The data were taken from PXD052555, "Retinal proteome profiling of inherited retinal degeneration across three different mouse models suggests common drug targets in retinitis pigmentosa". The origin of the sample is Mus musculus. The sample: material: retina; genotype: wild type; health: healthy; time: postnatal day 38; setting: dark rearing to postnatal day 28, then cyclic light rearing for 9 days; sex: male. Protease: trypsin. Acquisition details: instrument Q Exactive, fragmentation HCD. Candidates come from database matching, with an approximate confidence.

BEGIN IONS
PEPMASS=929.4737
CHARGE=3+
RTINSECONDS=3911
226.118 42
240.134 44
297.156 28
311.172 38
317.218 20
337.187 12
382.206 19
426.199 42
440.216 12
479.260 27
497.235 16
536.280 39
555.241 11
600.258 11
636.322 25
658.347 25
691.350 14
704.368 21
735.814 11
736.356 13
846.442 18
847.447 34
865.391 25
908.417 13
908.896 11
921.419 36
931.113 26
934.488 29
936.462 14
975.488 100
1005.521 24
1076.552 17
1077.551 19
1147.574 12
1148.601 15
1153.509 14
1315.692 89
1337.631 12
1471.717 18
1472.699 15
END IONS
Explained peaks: 226.118 [b2], 240.134 [int(APA)], 297.156 [b3], 311.172 [int(APAA)], 317.218 [y3], 337.187 [int(PAPA)], 382.206 [int(PAAAA)], 426.199 [int(AEPQ)], 440.216 [int(PAAAE)], 479.260 [int(PAAPAA)], 497.235 [int(PQAEA)], 536.280 [b6], 658.347 [y14++], 704.368 [b8], 846.442 [b10], 847.447 [y8], 934.488 [y9], 975.488 [b11], 1005.521 [y10], 1076.552 [y11], 1077.551 [y23++], 1147.574 [y12], 1315.692 [y14], 1471.717 [b16]
Leading candidate: (+57.02)-APAPAAPAAAEPQAEAPAAAASSEQSVAVK, very low, 30%
Neutral mass: 2785.399 Da